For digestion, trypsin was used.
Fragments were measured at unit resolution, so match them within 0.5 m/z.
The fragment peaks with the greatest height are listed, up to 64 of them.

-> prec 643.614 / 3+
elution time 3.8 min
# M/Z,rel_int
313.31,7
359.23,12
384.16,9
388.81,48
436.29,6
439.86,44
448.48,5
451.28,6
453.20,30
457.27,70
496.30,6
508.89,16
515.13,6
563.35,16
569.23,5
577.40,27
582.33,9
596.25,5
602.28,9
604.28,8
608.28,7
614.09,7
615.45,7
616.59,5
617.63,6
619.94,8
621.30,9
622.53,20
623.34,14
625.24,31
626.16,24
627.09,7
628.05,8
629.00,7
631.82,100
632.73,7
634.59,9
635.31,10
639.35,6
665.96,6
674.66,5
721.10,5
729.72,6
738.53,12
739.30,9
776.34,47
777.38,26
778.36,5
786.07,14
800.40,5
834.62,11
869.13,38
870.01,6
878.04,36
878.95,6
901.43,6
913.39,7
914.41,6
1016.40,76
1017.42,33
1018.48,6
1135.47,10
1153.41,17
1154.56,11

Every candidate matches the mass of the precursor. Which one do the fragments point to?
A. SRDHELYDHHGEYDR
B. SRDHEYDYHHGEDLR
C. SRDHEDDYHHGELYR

Choose A, SRDHELYDHHGEYDR. How many b and y ions does each candidate match? 23 for A, 7 for B and 9 for C.

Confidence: 99%
Assignments: 1016.40 (b8), 457.27 (y7^2), 388.81 (y6^2), 776.34 (y6), 869.13 (b14-H2O^2), 878.04 (b14^2), 1017.42 (b8 13C), 625.24 (b5), 453.20 (y3), 577.40 (b9^2), 777.38 (y6 13C), 1153.41 (b9), 508.89 (b8^2), 786.07 (y12^2), 359.23 (b3), 1154.56 (b9 13C), 1135.47 (b9-H2O), 582.33 (y4), 621.30 (y5-H2O), 313.31 (b5^2), 913.39 (y7), 608.28 (b5-NH3), 901.43 (b7), 639.35 (y5), 496.30 (b4), 451.28 (b7^2), 596.25 (y9^2)